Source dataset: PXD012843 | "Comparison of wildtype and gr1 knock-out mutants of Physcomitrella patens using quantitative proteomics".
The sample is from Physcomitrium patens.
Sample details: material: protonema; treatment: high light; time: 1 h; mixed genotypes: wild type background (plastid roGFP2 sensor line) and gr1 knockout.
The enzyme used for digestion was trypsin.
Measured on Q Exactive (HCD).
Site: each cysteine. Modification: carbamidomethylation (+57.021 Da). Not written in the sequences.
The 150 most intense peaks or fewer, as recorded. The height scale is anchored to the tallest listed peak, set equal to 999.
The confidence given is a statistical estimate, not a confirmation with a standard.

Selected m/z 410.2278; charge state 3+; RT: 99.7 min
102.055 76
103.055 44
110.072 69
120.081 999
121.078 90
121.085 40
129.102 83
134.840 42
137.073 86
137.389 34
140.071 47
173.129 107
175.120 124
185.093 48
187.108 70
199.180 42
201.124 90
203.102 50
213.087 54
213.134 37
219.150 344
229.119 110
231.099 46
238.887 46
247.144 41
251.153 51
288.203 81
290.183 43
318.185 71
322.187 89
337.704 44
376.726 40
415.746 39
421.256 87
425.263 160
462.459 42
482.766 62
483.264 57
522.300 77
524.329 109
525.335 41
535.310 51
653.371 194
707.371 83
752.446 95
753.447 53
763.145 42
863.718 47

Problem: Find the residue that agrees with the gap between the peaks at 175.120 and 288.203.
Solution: A difference of 113.083 is observed; it matches leucine or isoleucine (L/I), residue mass 113.084.

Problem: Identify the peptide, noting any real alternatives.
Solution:
1. FVETVEVHIR, probability 0.99

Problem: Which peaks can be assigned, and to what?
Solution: 120.08 is Imm-F, 219.15 is a2, 653.37 is y5, 425.26 is y3, 175.12 is y1, 229.12 is internal-VE, 524.33 is y4, 173.13 is internal-TV-CO, 752.45 is y6, 201.12 is internal-TV, 288.20 is y2, 102.06 is Imm-E, 318.19 is y5-H2O^2, 110.07 is Imm-H, 482.77 is y8-H2O^2, 483.26 is y8-H2O^2 iso1, 213.09 is internal-ET-H2O, 753.45 is y6 iso1, 251.15 is internal-HI, 203.10 is internal-ET-CO, 231.10 is internal-ET, 525.34 is y4 iso1, 247.14 is b2, 121.09 is Imm-F iso1, 376.73 is y6^2, 213.13 is y3^2

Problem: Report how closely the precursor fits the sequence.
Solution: Expected m/z 410.2277; deviation +0.3 ppm.

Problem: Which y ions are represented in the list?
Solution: y1, y2, y3, y4, y5 and y6.

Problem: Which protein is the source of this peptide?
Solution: Ribosomal protein (LOC112276879, A0A2K1IG67), residues 151 to 160.